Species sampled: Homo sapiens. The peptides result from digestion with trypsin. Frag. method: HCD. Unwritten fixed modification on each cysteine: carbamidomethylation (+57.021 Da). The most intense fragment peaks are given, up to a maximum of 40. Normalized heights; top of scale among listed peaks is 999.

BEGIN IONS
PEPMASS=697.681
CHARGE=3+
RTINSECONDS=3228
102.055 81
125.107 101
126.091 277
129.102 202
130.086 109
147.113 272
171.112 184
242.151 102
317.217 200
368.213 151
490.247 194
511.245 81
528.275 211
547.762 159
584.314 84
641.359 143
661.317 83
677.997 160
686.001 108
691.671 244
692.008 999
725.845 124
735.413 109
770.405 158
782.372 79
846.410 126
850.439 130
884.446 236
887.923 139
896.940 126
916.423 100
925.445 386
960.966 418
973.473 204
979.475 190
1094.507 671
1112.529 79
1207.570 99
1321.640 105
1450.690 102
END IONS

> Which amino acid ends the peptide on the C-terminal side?
Lysine (K)

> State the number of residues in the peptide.
Number of residues: 18.

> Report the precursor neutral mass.
2090.021 Da, calculated as (m/z − 1.00728) × 3.

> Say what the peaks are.
147.113 y1 +K; 317.217 y3 +GL; 735.413 y6 +FRD; 368.213 y6²⁺; 850.439 y7 +D; 979.475 y8 +E; 490.247 y8²⁺; 1094.507 y9 +D; 547.762 y9²⁺; 1321.640 y11 +NI; 661.317 y11²⁺; 1450.690 y12 +E; 725.845 y12²⁺; 782.372 y13²⁺ +I; 846.410 y14²⁺ +Q; 896.940 y15²⁺ +T; 925.445 y16²⁺ +G; 960.966 y17²⁺ +A; 171.112 b1 +[Acetyl]-K; 242.151 b2 +A; 528.275 b5 +GTQ; 641.359 b6 +I; 770.405 b7 +E; 884.446 b8 +N; 887.923 b15²⁺; 916.423 b16²⁺ +G; 129.102 y1-H2O; 130.086 y1-NH3; 511.245 b5-NH3; 691.671 parent-H2O³⁺; 692.008 parent-NH3³⁺; 102.055 imm. E

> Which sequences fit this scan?
[Acetyl]-KAGTQIENIDEDFRDGLK
ID confidence: 0.99

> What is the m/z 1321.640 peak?
The peak at m/z 1321.640 belongs to y11, i.e. the last 11 residues (NIDEDFRDGLK), charge 1+.